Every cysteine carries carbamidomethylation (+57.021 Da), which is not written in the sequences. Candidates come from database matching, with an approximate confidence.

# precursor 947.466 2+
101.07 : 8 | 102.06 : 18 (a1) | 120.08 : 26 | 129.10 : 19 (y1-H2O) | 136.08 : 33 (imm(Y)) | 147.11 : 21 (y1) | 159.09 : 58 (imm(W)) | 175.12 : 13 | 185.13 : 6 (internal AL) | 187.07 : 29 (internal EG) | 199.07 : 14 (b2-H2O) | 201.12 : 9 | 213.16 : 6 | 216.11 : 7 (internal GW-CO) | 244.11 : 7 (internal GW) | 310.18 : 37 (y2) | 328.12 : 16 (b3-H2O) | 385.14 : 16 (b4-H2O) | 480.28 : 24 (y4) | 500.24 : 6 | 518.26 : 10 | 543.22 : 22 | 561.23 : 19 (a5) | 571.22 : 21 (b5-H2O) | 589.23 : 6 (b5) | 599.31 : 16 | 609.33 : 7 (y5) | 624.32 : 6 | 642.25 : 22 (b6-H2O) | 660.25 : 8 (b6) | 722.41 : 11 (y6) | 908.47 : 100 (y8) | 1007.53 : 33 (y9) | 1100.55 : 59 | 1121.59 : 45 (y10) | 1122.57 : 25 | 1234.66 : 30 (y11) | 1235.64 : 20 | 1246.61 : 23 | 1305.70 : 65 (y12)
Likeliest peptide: ESEGWALNVGELEAVYK
ID confidence: 0.99
Modified residues: none
Molecular formula: C85H128N20O29
Calculated mass: 1892.9156 Da
Bond coverage: 10 of 16
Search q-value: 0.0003
Protein: Alanine aminotransferase, putative (TB927.1.3950, Q4GYI2)
Taxon: Trypanosoma brucei
Measured neutral mass: 1892.917 Da
Order not shown by the fragments: E1-W5, G10-E11, A14-V15

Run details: This one is from Trypanosoma brucei. Conditions of this sample: material: cells; time: bloodstream form. The proteins were cleaved with trypsin. The instrument used was Q Exactive. Charge deconvolution was applied to those fragments whose charge was readable.